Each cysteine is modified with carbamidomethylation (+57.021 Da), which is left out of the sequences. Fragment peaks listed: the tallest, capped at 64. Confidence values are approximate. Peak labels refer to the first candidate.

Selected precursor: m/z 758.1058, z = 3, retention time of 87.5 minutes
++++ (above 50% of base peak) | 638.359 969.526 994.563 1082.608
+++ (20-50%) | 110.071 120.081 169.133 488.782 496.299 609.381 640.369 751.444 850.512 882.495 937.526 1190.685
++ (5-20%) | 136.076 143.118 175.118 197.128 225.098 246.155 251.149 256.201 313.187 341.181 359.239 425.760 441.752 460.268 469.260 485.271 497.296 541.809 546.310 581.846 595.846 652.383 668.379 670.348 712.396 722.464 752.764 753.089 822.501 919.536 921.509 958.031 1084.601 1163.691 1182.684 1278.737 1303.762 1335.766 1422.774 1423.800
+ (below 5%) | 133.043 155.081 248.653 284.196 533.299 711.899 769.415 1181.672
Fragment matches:
175.118 y1
246.155 y2
359.239 y3
496.299 y4
248.653 y4^2
609.381 y5
722.464 y6
882.495 y7
441.752 y7^2
969.526 y8
485.271 y8^2
1082.608 y9
541.809 y9^2
1181.672 y10
1278.737 y11
668.379 y12^2
1422.774 y13
711.899 y13^2
638.359 b6
751.444 b7
850.512 b8
425.760 b8^2
994.563 b10
546.310 b11^2
1190.685 b12
595.846 b12^2
1303.762 b13
652.383 b13^2
533.299 y9-17^2
919.536 b9-18
460.268 b9-18^2
488.782 b10-18^2
155.081 internal-GP
169.133 internal-PV-28
197.128 internal-PV
251.149 internal-LH
341.181 internal-VSGP
110.071 imm. H
133.043 imm. C(cam)
Rank 1: RPVLGDIVSGPVLSCLLHIAR
How sure: firm
Monoisotopic mass: 2271.2885 Da
Precursor error: +3.1 ppm
Cleavages seen: 15 of 20
Protein match: WD repeat-containing protein 81 (WDR81, Q562E7)
Location: 1284-1304
Organism: Homo sapiens
Observed mass: 2271.296 Da

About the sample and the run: Sample origin: Homo sapiens. The sample: extract: diGly (K-epsilon-GG) ubiquitin remnant enrichment; method: triplex SILAC (light/medium/heavy), basic reversed-phase fractionation, Q Exactive; silac mix: light lenalidomide 1 uM, medium lenalidomide 0.1 uM, heavy DMSO; fraction: 4. Digestion: trypsin. Note that fragmentation was by HCD.